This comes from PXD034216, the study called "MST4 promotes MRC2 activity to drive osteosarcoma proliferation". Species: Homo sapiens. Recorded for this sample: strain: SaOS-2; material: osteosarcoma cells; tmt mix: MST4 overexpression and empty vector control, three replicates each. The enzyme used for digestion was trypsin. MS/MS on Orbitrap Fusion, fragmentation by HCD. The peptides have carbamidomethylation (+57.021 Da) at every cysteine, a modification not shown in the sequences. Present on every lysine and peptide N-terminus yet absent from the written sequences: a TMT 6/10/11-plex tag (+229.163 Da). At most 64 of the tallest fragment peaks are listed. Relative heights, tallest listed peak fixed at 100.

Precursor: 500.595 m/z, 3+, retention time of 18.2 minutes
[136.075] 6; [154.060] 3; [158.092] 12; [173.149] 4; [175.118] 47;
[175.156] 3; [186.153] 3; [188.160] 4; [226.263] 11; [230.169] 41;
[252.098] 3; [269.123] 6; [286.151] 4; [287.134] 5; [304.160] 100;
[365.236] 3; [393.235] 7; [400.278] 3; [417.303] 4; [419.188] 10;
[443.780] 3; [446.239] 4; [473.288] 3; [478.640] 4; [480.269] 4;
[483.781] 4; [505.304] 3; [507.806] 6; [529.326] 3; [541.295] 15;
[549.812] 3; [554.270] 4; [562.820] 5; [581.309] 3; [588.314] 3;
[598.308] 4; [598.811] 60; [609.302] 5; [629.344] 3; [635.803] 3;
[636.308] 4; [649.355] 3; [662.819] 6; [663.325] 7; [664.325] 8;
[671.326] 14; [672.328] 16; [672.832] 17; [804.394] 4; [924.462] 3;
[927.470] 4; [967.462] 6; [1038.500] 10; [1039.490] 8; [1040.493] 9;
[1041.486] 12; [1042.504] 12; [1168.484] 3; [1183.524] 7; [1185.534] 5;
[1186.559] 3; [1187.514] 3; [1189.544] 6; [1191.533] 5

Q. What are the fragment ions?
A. 175.118 -> y1 +R | 304.160 -> y2 +E | 419.188 -> y3 +D | 446.239 -> y5 2+ +KD | 554.270 -> y7 2+ +SE | 393.235 -> b1 +Y | 480.269 -> b2 +S | 609.302 -> b3 +E | 483.781 -> b4 2+ +K | 541.295 -> b5 2+ +D | 598.811 -> b6 2+ +D | 663.325 -> b7 2+ +E | 158.092 -> y1-NH3 | 286.151 -> y2-H2O | 287.134 -> y2-NH3 | 365.236 -> a1 | 581.309 -> a3 | 473.288 -> int. KD | 588.314 -> int. KDD | 136.075 -> imm. Y | 230.169 -> tag ion

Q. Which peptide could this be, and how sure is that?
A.
1. YSEKDDER (secure)